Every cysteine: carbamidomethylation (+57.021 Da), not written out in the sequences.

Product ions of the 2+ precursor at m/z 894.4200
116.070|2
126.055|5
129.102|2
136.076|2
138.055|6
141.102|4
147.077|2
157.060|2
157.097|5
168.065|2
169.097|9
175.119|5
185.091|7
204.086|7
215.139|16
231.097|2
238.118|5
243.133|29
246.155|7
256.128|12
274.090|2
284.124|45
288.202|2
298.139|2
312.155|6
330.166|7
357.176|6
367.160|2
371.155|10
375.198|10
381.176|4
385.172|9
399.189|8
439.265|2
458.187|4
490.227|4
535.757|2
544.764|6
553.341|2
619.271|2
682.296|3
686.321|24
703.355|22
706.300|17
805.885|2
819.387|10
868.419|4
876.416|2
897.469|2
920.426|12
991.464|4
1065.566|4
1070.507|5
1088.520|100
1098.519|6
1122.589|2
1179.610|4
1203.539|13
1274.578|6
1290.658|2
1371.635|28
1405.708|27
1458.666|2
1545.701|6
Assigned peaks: y1 = 175.12 | y2 = 246.16 | y3 = 375.20 | y4 = 490.23 | y5 = 619.27 | y6 = 706.30 | y7 = 819.39 | y8 = 920.43 | y9 = 991.46 | y10 = 1088.52 | y10^2 = 544.76 | y11 = 1203.54 | y12 = 1274.58 | y13 = 1371.64 | y13^2 = 686.32 | y14 = 1458.67 | y15 = 1545.70 | b2 = 243.13 | b3 = 330.17 | y10-18 = 1070.51 | y10-18^2 = 535.76 | b3-18 = 312.16 | b4-18 = 399.19 | b7-18 = 682.30 | a2 = 215.14 | PA-28 internal = 141.10 | SP-28 internal = 157.10 | PA internal = 169.10 | SP internal = 185.09 | SPA-18 internal = 238.12 | SPA internal = 256.13 | PAD internal = 284.12 | SPAD internal = 371.16 | PADP internal = 381.18 | DPAT internal = 385.17
Proposed sequence: LESSPADPATLSEDEAR (0.99)
Formula: C73H118N20O32
Calculated monoisotopic mass: 1786.8221 Da
Precursor error: +1.9 ppm
Intensity explained: 77%
Source protein: Calcitonin (CALCA, P01258)
Protein positions: 32-48
Species: Homo sapiens
Precursor neutral mass: 1786.825 Da
Stretches of unproven order: L1-E2

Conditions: Derived from Homo sapiens. The sample: material: urine; clinical group: healthy; extract: protein fraction (ultrafiltration retentate, digested); fraction: fraction 3-5; method: LC-MS/MS, Q Exactive. Acquired with HCD fragmentation.